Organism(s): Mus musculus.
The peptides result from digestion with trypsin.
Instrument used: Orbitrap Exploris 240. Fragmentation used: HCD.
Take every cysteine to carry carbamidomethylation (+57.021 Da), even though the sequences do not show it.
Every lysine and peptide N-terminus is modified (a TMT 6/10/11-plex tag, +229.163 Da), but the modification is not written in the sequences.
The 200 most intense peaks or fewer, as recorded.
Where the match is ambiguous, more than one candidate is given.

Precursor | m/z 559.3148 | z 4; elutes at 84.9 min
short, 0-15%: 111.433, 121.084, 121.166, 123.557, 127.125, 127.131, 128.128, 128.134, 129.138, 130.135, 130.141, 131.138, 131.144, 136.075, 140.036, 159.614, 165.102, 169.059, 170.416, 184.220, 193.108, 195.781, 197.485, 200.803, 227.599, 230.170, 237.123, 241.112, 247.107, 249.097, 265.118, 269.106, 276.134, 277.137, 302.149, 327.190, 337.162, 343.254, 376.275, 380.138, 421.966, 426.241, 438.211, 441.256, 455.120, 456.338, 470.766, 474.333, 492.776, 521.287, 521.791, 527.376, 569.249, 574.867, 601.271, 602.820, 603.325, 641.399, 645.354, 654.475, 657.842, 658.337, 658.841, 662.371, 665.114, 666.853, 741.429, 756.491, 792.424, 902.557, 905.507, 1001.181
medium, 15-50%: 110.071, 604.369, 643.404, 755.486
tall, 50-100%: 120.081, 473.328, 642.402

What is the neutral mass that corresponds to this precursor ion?
Result 2233.230 Da; calc: (m/z − 1.00728) × 4.

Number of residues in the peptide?
Number of residues: 15.

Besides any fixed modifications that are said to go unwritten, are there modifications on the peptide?
Nope.

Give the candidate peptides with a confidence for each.
IIADIFQYTAQHMPK
Confidence: 99%
Runners-up: none in contention

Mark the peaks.
642.402 b4, 473.328 y2, 120.081 Imm-F, 755.486 b5, 643.404 b4 13C, 604.369 y3, 110.071 Imm-H, 456.338 b2, 474.333 y2 13C, 756.491 b5 13C, 127.125 reporter ion, 136.075 Imm-Y, 741.429 y4, 129.138 reporter ion, 128.134 reporter ion, 376.275 y1, 527.376 b3, 602.820 y8^2+, 230.170 whole tag, 269.106 HM internal, 658.337 y9-NH3^2+, 247.107 YT-H2O internal, 121.084 Imm-F 13C, 127.131 reporter ion, 337.162 AQH internal, 276.134 FQ internal, 902.557 b6, 131.144 reporter ion, 130.141 reporter ion, 521.287 y7^2+, 343.254 b1, 131.138 reporter ion, 603.325 y8^2+ 13C, 128.128 reporter ion, 438.211 TAQH internal, 265.118 YT internal, 657.842 y9-H2O^2+, 521.791 y7^2+ 13C, 470.766 y6^2+, 237.123 YT-CO internal, 658.841 y9-NH3^2+ 13C, 241.112 HM-CO internal, 666.853 y9^2+, 130.135 reporter ion

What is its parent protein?
Methylmalonyl-CoA mutase, mitochondrial (Mmut, P16332), residues 239 to 253.

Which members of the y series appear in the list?
y1, y2, y3, y4, y6, y7, y8 and y9.